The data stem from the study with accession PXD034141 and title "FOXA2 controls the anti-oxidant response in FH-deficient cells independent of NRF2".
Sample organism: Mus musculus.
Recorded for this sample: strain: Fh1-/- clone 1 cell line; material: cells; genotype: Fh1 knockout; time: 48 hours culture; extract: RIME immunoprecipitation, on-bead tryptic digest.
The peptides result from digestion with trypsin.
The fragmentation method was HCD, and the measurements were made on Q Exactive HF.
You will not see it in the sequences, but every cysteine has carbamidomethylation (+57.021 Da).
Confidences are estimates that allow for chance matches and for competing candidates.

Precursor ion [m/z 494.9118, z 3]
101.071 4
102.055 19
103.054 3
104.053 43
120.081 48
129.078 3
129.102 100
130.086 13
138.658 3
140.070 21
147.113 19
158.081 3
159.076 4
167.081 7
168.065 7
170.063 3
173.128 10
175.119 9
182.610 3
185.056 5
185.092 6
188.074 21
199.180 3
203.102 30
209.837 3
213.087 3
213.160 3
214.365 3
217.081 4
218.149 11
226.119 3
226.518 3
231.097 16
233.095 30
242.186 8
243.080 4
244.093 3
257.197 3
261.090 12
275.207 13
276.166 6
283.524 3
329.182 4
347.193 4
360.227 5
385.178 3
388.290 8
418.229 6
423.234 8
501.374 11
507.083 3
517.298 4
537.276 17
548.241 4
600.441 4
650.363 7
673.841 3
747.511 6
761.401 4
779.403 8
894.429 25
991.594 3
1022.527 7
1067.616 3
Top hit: MESLKDEINFTR [0.99]
Calculated mass: 1481.7184 Da
Cleavages seen: 9 of 11
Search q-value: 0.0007
Measured neutral mass: 1481.714 Da
Identified fragments: 102.055 immonium E; 104.053 immonium M; 120.081 immonium F; 175.119 y1; 233.095 a2; 243.080 b2-H2O; 261.090 b2; 276.166 y2; 423.234 y3; 537.276 y4; 650.363 y5; 779.403 y6; 894.429 y7; 1022.527 y8
Further peaks fit a co-eluting peptide: TEMENEFVLIKK/3 at m/z 494.26, with 147.113 y1; 231.097 b2; 275.207 y2; 388.290 y3; 501.374 y4; 600.441 y5; 747.511 y6